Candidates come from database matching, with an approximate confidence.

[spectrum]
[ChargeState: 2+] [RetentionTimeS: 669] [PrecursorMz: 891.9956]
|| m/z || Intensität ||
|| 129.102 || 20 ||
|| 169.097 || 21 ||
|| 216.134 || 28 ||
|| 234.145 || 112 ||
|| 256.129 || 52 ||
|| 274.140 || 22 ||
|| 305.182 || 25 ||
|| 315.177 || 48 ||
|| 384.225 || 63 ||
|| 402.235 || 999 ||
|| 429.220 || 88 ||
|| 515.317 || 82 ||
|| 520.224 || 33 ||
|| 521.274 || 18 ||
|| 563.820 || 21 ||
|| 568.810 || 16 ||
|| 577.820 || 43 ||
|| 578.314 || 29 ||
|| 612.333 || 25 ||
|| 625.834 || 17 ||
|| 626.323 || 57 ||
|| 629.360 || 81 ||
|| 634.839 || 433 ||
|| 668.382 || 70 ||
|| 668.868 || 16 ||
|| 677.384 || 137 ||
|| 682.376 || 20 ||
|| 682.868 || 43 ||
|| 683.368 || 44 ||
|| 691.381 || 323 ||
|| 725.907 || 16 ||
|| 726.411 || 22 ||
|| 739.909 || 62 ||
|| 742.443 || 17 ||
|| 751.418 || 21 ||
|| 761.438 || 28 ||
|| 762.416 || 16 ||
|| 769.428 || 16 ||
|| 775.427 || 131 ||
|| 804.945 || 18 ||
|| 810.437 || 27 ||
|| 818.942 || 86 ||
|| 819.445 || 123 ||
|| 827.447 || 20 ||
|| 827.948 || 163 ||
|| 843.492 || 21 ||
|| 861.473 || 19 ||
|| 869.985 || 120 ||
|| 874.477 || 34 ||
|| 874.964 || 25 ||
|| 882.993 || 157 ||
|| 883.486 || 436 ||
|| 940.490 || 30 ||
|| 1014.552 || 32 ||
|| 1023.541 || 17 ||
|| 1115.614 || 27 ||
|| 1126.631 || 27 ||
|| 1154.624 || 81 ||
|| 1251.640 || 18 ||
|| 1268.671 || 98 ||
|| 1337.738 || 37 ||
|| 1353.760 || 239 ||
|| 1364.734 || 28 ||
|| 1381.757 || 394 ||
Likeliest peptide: RTVDGWLSAGKPIPSAK
Certainty: tentative
Could also be: RTVDGWLSAGKPIPASK, speculative
The peaks leave doubt about the order of one residue pair.
Measured neutral mass: 1781.977 Da
Ion assignments (first sequence): 129.10 [y1-H2O], 256.13 [int(PSA)], 305.18 [y3], 384.23 [y4-H2O], 402.24 [y4], 515.32 [y5], 625.83 [b12-H2O++], 626.32 [b12-NH3++], 634.84 [b12++], 682.38 [b13-H2O++], 682.87 [b13-NH3++], 683.37 [b13-NH3++ iso1], 691.38 [b13++], 739.91 [b14++], 804.95 [y16-H2O++], 818.94 [b16++], 819.45 [b16++ iso1], 882.99 [parent-H2O++], 883.49 [parent-NH3++], 1251.64 [b12-NH3], 1268.67 [b12], 1353.76 [a13], 1364.73 [b13-NH3], 1381.76 [b13]

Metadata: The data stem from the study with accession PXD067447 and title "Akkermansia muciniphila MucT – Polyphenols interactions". Species of origin: Akkermansia muciniphila ATCC BAA-835. Sample conditions: strain: MucT (ATCC BAA-835); material: cells; medium: basal medium; treatment: vehicle control; time: 12 h. The protein sample was treated with trypsin for digestion. MS2 spectra: HCD, acquired on Orbitrap Exploris 480.